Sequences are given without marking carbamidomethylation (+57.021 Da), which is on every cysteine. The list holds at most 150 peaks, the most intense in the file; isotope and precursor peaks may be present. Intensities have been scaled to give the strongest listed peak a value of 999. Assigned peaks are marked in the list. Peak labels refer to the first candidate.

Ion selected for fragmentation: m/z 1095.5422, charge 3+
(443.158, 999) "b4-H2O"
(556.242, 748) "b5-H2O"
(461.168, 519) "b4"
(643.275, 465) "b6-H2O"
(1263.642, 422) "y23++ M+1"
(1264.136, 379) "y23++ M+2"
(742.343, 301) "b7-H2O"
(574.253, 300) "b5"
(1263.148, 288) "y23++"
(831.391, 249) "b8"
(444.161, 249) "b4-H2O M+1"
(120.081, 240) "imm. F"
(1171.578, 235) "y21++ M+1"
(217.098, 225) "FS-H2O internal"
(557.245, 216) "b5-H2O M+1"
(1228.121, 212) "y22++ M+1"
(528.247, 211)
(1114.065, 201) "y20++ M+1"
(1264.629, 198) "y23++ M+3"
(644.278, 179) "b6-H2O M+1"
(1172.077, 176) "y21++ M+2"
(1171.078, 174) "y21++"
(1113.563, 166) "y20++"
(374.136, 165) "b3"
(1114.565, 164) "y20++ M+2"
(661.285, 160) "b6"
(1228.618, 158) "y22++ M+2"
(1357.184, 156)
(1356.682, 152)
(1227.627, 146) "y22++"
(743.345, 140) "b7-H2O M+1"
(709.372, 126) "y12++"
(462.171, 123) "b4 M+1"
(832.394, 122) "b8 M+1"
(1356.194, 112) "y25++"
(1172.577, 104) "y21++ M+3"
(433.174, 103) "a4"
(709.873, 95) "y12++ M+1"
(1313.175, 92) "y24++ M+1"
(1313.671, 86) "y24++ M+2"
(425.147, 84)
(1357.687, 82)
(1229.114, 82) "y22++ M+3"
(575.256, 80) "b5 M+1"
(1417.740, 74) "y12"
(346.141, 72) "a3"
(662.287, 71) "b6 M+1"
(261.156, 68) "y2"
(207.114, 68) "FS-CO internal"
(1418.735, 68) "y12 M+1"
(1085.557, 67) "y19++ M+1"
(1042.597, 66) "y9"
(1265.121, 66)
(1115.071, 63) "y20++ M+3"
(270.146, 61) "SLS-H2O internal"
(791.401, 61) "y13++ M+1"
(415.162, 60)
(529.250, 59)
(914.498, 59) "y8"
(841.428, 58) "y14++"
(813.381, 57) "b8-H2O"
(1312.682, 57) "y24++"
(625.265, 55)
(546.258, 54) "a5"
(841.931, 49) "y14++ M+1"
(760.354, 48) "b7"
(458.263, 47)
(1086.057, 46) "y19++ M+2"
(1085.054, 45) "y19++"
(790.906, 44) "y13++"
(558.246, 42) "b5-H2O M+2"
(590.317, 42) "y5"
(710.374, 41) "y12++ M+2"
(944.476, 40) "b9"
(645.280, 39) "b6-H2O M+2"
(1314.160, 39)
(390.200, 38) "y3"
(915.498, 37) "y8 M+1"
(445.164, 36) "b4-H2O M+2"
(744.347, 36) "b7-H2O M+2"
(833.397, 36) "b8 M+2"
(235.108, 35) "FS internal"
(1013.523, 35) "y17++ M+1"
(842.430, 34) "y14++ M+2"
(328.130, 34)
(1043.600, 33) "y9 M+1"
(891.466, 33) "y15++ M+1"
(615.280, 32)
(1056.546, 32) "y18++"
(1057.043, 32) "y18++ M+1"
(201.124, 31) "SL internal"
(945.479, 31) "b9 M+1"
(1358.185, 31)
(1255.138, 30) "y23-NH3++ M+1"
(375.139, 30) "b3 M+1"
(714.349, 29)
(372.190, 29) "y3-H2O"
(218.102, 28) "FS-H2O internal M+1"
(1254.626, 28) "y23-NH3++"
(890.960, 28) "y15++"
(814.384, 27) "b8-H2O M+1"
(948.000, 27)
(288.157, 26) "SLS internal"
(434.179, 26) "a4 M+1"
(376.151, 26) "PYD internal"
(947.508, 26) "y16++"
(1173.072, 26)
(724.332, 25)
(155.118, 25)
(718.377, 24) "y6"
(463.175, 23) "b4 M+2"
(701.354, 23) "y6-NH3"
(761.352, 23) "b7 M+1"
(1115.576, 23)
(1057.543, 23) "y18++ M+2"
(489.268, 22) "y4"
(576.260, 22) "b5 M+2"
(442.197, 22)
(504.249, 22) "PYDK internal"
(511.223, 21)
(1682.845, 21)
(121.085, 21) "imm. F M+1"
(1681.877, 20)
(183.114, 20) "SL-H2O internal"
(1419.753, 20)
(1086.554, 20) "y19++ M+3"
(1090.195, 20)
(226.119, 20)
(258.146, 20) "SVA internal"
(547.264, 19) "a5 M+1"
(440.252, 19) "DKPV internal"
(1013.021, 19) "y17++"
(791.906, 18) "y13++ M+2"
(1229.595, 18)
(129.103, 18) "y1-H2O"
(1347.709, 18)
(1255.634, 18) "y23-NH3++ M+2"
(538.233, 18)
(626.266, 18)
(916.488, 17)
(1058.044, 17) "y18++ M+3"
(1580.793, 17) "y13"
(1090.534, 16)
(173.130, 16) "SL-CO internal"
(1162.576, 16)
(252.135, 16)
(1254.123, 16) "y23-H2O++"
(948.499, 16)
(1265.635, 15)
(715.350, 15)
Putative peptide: (pyro)-QDFSLSVALDGGSMLVTYPYDKPVQTVENK, very strong, 99%
PTMs: cyclisation to pyroglutamate on the N-terminus | Theoretical neutral mass: 3283.5959 Da | Mass error: +2.7 ppm | Matched intensity: 88% | Bonds covered: 23 of 29 | Measured neutral mass: 3283.605 Da

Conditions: Source organism: Homo sapiens. Digestion was done with trypsin. Fragment ions were generated by HCD.